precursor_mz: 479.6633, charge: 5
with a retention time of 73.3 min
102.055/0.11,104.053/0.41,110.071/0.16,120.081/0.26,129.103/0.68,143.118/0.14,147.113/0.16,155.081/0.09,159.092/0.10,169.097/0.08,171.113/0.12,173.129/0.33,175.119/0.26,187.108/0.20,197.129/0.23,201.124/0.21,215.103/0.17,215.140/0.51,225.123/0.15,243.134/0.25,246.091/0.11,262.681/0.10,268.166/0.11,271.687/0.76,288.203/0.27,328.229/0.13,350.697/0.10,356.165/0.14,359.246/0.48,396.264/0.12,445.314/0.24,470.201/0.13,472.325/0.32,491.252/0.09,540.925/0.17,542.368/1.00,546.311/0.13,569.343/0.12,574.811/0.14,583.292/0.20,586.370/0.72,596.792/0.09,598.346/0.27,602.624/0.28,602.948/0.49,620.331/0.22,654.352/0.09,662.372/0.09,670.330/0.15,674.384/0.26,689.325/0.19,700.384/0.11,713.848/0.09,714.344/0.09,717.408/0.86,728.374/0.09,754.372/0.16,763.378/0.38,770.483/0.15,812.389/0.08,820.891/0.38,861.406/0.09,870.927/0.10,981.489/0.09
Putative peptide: VDWKETPQAHVFSVDLPGLKK, 90%
Modifications: none; Chemical formula: C111H172N28O31; Precursor mass error: +2.4 ppm; Bond coverage: 8 of 20; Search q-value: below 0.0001; Neutral mass: 2393.280 Da; Stretches of unproven order: V1-D2, W3-H10, V11-S13, G18-K20
Assigned peaks:
102.055: imm. E
110.071: imm. H
120.081: imm. F
129.103: y1-H2O
147.113: y1
159.092: imm. W
187.108: a2
215.103: b2
268.166: int(LPG)
271.687: y5++
328.229: y6++
396.264: int(PGLK)
445.314: y4
542.368: y5
596.792: b10++
754.372: b13-H2O++
763.378: b13++
770.483: y7

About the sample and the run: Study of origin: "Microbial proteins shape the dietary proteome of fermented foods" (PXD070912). The sample was digested using trypsin. Note that the data were acquired on Orbitrap Exploris 480 with HCD fragmentation.